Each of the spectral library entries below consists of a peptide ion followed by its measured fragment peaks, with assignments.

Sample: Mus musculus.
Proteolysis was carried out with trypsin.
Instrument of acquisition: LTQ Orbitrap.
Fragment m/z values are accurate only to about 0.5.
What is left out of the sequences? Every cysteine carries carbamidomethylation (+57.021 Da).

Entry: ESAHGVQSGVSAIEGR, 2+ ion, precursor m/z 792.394
[232.1, 2] "y2"
[361.1, 3] "y3"
[379.2, 2]
[407.1, 3] "b4-H2O"
[464.1, 3] "b5-H2O"
[482.1, 2] "b5"
[535.5, 2]
[545.3, 2]
[563.2, 6] "b6-H2O"
[581.2, 3] "b6"
[632.2, 10] "y6"
[645.3, 2]
[648.7, 11] "y13++"
[649.4, 8]
[684.6, 6]
[691.1, 4] "b7-H2O"
[728.0, 2] "y15++"
[748.5, 2]
[749.5, 2]
[766.0, 2]
[774.9, 35]
[776.6, 18]
[778.2, 2] "b8-H2O"
[783.5, 100] "precursor-H2O++"
[875.3, 7] "y9"
[876.3, 2] "y9 isotope"
[934.4, 3] "b10-H2O"
[952.3, 3] "b10"
[986.6, 3]
[1003.3, 12] "y10"
[1004.5, 6] "y10 isotope"
[1102.5, 3] "y11"
[1159.4, 16] "y12"
[1160.4, 8] "y12 isotope"
[1205.5, 2] "b13-H2O"
[1206.4, 2] "b13-NH3"
[1223.3, 3] "b13"
[1334.4, 2]
[1335.4, 3] "b14-NH3"
[1352.6, 2] "b14"
Est. probability: 99%